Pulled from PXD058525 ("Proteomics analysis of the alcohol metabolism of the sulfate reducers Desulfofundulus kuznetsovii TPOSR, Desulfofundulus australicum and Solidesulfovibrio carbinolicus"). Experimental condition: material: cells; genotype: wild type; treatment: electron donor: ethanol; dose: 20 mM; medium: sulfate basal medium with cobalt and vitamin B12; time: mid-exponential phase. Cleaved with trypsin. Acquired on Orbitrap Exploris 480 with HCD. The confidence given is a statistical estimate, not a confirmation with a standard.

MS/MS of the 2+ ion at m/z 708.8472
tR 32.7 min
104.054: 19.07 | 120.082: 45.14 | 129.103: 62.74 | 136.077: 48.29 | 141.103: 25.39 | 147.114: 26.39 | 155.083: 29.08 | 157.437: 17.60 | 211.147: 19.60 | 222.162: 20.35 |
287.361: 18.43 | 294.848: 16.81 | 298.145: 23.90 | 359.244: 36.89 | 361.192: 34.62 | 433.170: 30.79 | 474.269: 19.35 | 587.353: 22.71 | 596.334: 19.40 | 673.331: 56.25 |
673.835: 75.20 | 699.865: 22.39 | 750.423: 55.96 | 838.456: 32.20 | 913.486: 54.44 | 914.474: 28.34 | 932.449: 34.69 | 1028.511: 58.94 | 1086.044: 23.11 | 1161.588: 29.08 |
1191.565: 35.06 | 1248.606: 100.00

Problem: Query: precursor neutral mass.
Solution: 1415.680 Da, the result of (m/z minus 1.00728) times 2.

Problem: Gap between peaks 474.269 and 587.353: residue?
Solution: Subtraction gives 113.084, which matches the residue mass of leucine or isoleucine (L/I) (113.084).

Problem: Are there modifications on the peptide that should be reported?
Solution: No, none.

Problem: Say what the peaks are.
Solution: 359.244 is y3, 474.269 is y4, 587.353 is y5, 750.423 is y6, 913.486 is y7, 1028.511 is y8, 1191.565 is y9, 1248.606 is y10, 673.331 is y11++, 141.103 is a2, 155.083 is int. PG, 136.077 is Y immonium, 673.835 is y11++ M+1

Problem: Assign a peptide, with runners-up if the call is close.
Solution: APGYDYYLDLAR
Conf.: very strong

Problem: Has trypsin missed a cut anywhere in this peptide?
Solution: None present.

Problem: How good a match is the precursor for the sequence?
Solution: m/z calculated: 708.8433. Resulting error: +5.4 ppm.